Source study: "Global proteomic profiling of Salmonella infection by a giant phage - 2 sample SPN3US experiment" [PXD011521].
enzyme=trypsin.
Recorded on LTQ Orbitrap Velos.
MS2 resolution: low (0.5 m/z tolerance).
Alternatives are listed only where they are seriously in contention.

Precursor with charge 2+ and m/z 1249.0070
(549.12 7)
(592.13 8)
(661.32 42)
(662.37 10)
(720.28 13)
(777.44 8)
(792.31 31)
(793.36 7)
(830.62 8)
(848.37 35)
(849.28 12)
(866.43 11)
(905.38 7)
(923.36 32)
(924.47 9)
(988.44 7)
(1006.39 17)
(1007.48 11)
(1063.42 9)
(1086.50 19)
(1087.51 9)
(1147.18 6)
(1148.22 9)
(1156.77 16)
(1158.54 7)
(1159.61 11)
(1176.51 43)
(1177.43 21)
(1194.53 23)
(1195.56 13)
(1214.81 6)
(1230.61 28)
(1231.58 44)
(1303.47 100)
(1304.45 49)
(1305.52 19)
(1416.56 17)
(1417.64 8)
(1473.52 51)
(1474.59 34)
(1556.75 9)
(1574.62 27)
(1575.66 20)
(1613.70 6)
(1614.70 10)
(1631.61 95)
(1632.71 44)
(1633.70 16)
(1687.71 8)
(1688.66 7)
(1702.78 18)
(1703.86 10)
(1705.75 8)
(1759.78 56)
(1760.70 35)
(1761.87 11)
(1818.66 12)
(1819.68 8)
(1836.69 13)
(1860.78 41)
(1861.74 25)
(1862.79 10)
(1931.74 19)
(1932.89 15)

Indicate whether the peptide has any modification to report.
Yes, list carbamidomethylation on C4 and carbamidomethylation on C15.

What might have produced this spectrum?
GQGC[+57.0215]YATGAGTGIGC[+57.0215]YMMGNDDLK
ID confidence: 0.99
Alternative assignments: none

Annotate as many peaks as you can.
549.12 is b5-17, 661.32 is y6, 662.37 is y6 iso1, 720.28 is b7-18, 792.31 is y7, 793.36 is y7 iso1, 848.37 is b9-18, 866.43 is b9, 923.36 is y8 or b10, 1006.39 is b11-18, 1007.48 is b11-18 iso1, 1063.42 is b12-18, 1086.50 is y9, 1087.51 is y9 iso1, 1156.77 is y22^2+, 1176.51 is b13-18, 1194.53 is b13, 1195.56 is b13 iso1, 1303.47 is y11, 1304.45 is y11 iso1, 1416.56 is y12, 1417.64 is y12 iso1, 1473.52 is y13, 1474.59 is y13 iso1, 1574.62 is y14 or b16, 1613.70 is y15-18, 1614.70 is y15-17, 1631.61 is y15, 1632.71 is y15 iso1, 1687.71 is b17-18, 1702.78 is y16, 1703.86 is y16 iso1, 1705.75 is b17, 1759.78 is y17, 1760.70 is y17 iso1, 1818.66 is b18-18, 1836.69 is b18, 1860.78 is y18, 1861.74 is y18 iso1, 1931.74 is y19, 1932.89 is y19 iso1

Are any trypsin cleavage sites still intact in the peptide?
Count: 0.

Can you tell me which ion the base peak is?
At m/z 1303.47 the ion is y11, which denotes the last 11 residues (GCYMMGNDDLK), charge 1+.

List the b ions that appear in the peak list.
b9, b13, b17 and b18.

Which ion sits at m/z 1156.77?
What appears at m/z 1156.77 is y22^2+, namely the last 22 residues (GCYATGAGTGIGCYMMGNDDLK), charge 2+.